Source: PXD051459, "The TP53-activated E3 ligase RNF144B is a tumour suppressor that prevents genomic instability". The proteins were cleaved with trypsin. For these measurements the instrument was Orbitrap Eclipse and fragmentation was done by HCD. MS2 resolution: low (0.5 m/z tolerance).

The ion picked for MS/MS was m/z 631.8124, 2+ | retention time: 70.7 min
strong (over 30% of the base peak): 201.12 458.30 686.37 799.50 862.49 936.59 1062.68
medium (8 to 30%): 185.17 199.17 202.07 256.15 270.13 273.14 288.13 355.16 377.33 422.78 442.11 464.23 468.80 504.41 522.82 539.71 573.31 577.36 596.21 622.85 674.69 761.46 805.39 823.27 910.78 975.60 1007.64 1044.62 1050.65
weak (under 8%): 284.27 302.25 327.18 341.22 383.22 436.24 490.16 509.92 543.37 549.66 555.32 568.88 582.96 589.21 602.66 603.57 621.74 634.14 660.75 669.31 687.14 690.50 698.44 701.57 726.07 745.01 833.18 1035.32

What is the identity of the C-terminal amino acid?
Arginine (R)

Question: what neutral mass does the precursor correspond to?
Using (m/z − 1.00728) × 2, the mass is 1261.610 Da.

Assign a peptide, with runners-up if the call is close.
AESEC(+57.02)ERLIR, 98%

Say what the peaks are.
201.12 b2, 270.13 b3-H2O, 288.13 b3 or y2, 383.22 y3-H2O, 577.36 b5, 622.85 precursor-H2O++, 686.37 y5, 862.49 b7, 975.60 y7 or b8, 1044.62 y8-H2O, 1062.68 y8

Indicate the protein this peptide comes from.
Nuclear mitotic apparatus protein 1 (Numa1, E9Q7G0), residues 793 to 802.

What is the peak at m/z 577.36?
What appears at m/z 577.36 is b5, namely the first 5 residues (AESEC), charge 1+.

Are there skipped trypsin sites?
Yes; the enzyme missed 1, after R7.

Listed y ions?
y5 and y8.